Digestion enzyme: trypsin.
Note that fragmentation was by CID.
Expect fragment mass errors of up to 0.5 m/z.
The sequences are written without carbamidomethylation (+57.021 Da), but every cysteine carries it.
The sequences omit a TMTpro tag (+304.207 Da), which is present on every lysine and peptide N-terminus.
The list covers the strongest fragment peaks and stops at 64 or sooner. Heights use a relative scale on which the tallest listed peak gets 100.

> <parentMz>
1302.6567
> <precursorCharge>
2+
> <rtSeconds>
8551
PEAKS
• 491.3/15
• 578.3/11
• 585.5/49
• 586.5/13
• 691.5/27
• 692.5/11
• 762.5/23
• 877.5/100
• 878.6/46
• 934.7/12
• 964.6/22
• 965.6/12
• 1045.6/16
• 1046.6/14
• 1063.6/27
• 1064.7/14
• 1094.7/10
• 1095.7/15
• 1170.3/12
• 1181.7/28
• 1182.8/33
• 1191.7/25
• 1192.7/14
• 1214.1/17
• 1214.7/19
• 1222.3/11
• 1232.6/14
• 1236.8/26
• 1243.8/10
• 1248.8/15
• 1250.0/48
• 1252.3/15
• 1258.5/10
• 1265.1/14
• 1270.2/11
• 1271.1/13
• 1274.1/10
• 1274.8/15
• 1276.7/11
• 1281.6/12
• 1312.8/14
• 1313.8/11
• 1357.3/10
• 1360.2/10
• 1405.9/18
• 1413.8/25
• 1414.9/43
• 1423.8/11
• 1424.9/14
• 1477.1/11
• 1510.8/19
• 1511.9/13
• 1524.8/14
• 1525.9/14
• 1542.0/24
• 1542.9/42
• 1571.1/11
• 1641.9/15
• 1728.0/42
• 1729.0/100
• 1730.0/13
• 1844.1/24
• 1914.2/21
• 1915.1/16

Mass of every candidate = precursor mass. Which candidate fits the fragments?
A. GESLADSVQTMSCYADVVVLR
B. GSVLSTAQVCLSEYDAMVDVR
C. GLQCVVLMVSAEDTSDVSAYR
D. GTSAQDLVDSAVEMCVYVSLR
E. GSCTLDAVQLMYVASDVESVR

Option A. Matched b and y ions stand at 19 for A, 2 for B, 0 for C, 2 for D and 1 for E.

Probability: 0.99
Annotated peaks:
491.3 b2
578.3 b3
585.5 y5
586.5 y5 M+1
691.5 b4
692.5 b4 M+1
762.5 b5
877.5 b6
878.6 b6 M+1
934.7 y8
964.6 b7
965.6 b7 M+1
1045.6 b8-H2O
1063.6 b8
1064.7 b8 M+1
1094.7 y9
1181.7 y10
1191.7 b9
1192.7 b9 M+1
1274.8 b10-H2O
1312.8 y11
1313.8 y11 M+1
1413.8 y12
1423.8 b11
1510.8 b12
1511.9 b12 M+1
1524.8 y13-NH3
1525.9 y13-NH3 M+1
1542.0 y13
1728.0 y15